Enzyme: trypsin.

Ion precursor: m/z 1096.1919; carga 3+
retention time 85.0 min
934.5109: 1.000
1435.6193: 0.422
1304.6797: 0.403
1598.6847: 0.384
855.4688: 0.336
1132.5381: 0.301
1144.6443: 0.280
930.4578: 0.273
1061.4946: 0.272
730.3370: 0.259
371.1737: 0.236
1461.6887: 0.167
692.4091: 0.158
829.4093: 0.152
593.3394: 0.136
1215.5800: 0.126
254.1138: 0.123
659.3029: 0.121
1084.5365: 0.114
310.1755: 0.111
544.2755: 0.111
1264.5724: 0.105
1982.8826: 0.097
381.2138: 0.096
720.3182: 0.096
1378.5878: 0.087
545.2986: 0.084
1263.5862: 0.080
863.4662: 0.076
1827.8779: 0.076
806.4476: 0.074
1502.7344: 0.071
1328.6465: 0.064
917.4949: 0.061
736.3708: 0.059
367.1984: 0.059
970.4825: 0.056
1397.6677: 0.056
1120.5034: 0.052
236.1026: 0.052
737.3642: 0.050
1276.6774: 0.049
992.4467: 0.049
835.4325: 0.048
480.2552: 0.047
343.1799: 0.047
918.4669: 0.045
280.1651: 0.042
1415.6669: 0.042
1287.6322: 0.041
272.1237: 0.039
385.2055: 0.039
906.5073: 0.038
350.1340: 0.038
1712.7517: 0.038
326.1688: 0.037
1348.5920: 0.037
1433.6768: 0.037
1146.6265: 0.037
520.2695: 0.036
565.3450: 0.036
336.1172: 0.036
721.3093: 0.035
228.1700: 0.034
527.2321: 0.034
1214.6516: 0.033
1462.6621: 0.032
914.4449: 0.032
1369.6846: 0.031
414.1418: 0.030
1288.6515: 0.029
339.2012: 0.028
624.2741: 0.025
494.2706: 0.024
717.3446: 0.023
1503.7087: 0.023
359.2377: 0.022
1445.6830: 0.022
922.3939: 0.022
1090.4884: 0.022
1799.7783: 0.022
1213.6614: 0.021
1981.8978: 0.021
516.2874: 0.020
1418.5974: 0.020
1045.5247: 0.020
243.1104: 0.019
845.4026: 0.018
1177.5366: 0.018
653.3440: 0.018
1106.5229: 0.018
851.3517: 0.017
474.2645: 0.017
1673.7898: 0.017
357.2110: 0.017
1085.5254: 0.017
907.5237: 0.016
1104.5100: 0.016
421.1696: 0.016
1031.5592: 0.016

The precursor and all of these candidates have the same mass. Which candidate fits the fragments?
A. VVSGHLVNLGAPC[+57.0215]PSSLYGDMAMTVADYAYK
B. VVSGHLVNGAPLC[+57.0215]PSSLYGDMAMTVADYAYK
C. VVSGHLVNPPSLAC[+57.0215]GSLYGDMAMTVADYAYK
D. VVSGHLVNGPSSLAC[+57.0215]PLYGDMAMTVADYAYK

Final answer: B, VVSGHLVNGAPLC[+57.0215]PSSLYGDMAMTVADYAYK.

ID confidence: 99%
Peak assignments: 310.1755 (y(2)), 381.2138 (y(3)), 544.2755 (y(4)), 659.3029 (y(5)), 730.3370 (y(6)), 829.4093 (y(7)), 930.4578 (y(8)), 1061.4946 (y(9)), 1132.5381 (y(10)), 1263.5862 (y(11)), 1378.5878 (y(12)), 1435.6193 (y(13)), 1598.6847 (y(14)), 1982.8826 (y(18)), 480.2552 (b(5)), 593.3394 (b(6)), 692.4091 (b(7)), 806.4476 (b(8)), 863.4662 (b(9)), 934.5109 (b(10)), 1031.5592 (b(11)), 516.2874 (b(11)^2), 1144.6443 (b(12)), 1304.6797 (b(13)), 1418.5974 (y(13)-NH3), 917.4949 (b(10)-NH3), 1287.6322 (b(13)-NH3), 736.3708 (b(15)-NH3^2), 565.3450 (a(6)), 1276.6774 (a(13)), 243.1104 (NGA internal), 254.1138 (PSS-H2O internal), 272.1237 (PSS internal), 336.1172 (YGD internal), 339.2012 (GAPL internal), 350.1340 (ADY internal), 371.1737 (PLC[+57.0215] internal), 385.2055 (PSSL internal), 421.1696 (ADYA internal)
Apparently also in the isolation window: LRDM[+15.9949]ANQFQGGGGLPDISSLMNDPNVADLAR/3 at m/z 1096.86, with 359.2377 (y(3)), 474.2645 (y(4)), 855.4688 (y(8)), 1084.5365 (y(10)), 1177.5366 (b(10)), 1215.5800 (y(11)), 1461.6887 (b(14)), 1827.8779 (y(17))